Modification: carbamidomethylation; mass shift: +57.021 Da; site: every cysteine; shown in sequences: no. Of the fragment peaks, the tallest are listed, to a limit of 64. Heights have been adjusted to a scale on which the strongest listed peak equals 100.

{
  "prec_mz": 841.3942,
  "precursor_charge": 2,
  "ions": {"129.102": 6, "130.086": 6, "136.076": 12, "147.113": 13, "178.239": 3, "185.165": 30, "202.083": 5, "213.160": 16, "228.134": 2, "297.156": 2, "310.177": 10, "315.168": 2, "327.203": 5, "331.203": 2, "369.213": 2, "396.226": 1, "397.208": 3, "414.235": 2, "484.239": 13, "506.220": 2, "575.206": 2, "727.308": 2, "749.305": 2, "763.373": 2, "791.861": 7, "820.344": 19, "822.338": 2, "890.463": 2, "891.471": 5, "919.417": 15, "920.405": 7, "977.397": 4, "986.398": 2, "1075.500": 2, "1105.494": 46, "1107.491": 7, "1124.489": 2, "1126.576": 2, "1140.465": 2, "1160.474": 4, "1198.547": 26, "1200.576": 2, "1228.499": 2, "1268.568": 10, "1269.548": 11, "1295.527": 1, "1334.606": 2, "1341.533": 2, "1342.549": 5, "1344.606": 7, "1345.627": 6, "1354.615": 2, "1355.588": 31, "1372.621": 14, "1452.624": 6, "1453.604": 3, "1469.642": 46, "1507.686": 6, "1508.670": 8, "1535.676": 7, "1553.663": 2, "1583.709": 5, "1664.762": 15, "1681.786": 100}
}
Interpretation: VLNSYWVAQDSSYK + a sodium ion in place of a proton (+21.982 Da) (site open) (fairly high)
Observed mass: 1680.774 Da
Explained peaks: 1681.786 -> prec, 1469.642 -> y12, 1105.494 -> y9, 1355.588 -> y11, 185.165 -> a2, 1198.547 -> b10, 820.344 -> y7, 213.160 -> b2, 919.417 -> y8, 1372.621 -> b12, 147.113 -> y1, 484.239 -> y4, 136.076 -> immonium Y, 310.177 -> y2, 1268.568 -> y10, 1535.676 -> b13, 791.861 -> y13++, 1507.686 -> a13, 129.102 -> y1-H2O, 130.086 -> y1-NH3, 202.083 -> internal NS, 327.203 -> b3, 397.208 -> y3, 763.373 -> b6, 228.134 -> internal LN, 297.156 -> internal LNS-H2O, 414.235 -> b4, 749.305 -> y6, 1354.615 -> b12-H2O, 315.168 -> internal LNS, 396.226 -> b4-H2O

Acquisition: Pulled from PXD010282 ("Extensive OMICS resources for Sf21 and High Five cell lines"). The study's record names Spodoptera frugiperda and Trichoplusia ni. Conditions of this sample: strain: High Five; material: cells; extract: tryptic peptides, high pH reversed-phase prefractionated; method: MaxQuant Andromeda peak list, HCD FTMS. The peptides result from digestion with trypsin. Where isotope peaks gave a fragment's charge, it was converted to its singly charged m/z.